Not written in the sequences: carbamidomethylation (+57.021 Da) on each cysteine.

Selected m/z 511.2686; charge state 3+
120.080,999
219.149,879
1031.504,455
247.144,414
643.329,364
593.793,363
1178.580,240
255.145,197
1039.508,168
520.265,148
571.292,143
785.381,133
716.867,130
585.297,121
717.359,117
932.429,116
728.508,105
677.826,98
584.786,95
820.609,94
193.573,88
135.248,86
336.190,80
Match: VFVFPRESVTDHV [90%]
Modified residues: none
Elemental formula: C71H106N18O20
Precursor mass error: +0.6 ppm
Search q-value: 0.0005
Protein: Serum amyloid P-component (APCS, P02743)
Organism: Homo sapiens
Stretches of unproven order: P5-D11, H12-V13
Fragment assignments: F immonium 120.08; a2 219.15; b2 247.14; y2 255.15; y9++ 520.27; y10-H2O++ 584.79; y10++ 593.79; y11++ 643.33; y12++ 716.87; y9 1039.51

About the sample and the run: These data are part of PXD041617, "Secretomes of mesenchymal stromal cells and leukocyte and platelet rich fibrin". The biological material was derived from Homo sapiens. Experimental condition: material: L-PRF conditioned medium; extract: conditioned medium, 3 kDa ultrafiltration. Digestion: trypsin. Fragment spectra were generated by HCD and measured on LTQ Orbitrap Elite.